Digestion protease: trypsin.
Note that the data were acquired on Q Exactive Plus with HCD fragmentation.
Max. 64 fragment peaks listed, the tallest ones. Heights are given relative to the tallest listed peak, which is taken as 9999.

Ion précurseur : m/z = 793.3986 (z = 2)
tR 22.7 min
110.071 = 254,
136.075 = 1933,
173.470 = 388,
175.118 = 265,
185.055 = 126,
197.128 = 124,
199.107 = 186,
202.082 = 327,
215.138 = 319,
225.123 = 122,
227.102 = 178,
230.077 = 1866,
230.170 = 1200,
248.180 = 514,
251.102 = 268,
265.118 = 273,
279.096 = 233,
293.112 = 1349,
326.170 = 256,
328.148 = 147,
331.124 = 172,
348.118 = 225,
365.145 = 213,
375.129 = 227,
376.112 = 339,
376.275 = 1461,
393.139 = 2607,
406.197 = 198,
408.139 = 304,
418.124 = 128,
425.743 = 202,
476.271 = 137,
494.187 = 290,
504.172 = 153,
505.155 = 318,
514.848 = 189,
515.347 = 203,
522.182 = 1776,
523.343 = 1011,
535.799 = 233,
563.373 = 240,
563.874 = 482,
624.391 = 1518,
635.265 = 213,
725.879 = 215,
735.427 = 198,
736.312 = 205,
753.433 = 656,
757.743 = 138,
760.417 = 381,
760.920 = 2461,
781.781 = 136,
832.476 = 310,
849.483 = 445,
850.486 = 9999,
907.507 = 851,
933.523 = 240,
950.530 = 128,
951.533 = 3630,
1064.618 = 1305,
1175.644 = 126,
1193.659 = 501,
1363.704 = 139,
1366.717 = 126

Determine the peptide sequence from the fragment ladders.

At charge 2+, a precursor m/z of 793.3986 gives a neutral mass of 1584.783 Da.

The y-ion series, read from the C-terminus, with a start of 19.018 (water plus a proton):
y1 376.275: +357.257 = K(+229.16)
y2 523.343: +147.068 = F
y3 624.391: +101.048 = T
y4 753.433: +129.042 = E
y5 850.486: +97.053 = P
y6 951.533: +101.047 = T
y7 1064.618: +113.085 = L/I
y8 1193.659: +129.041 = E
From the final y ion to the whole peptide (MH+): 392.13 = an unread stretch

We read the b series from the N-terminus, starting from a proton (1.007):
b2 230.077: +229.070 = tentatively D + N, order unknown
b3 393.139: +163.062 = Y
b4 522.182: +129.043 = E
b5 635.265: +113.083 = L/I
b6 736.312: +101.047 = T

Putting the steps together: <gap 229.070>YELTPETFK(+229.16). This is not a full sequence. L stands for leucine or isoleucine, which have the same mass.

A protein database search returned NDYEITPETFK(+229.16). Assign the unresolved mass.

ND accounts for the 229.070 gap (calc. 229.070).
Calculated mass 1584.787 Da; observed 1584.783 Da.

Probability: 99%
Peaks accounted for: [(376.275, "y(1)"), (523.343, "y(2)"), (624.391, "y(3)"), (753.433, "y(4)"), (850.486, "y(5)"), (425.743, "y(5)²⁺"), (951.533, "y(6)"), (476.271, "y(6)²⁺"), (1064.618, "y(7)"), (1193.659, "y(8)"), (230.077, "b(2)"), (393.139, "b(3)"), (522.182, "b(4)"), (635.265, "b(5)"), (736.312, "b(6)"), (735.427, "y(4)-H2O"), (832.476, "y(5)-H2O"), (933.523, "y(6)-H2O"), (1175.644, "y(8)-H2O"), (375.129, "b(3)-H2O"), (376.112, "b(3)-NH3"), (504.172, "b(4)-H2O"), (505.155, "b(4)-NH3"), (202.082, "a(2)"), (365.145, "a(3)"), (494.187, "a(4)"), (197.128, "int. IT-H2O"), (199.107, "int. TP"), (215.138, "int. IT"), (227.102, "int. PE"), (251.102, "int. DY-CO"), (265.118, "int. YE-CO"), (279.096, "int. DY"), (293.112, "int. YE"), (328.148, "int. TPE"), (406.197, "int. YEI"), (408.139, "int. DYE"), (136.075, "imm Y"), (230.170, "whole tag")]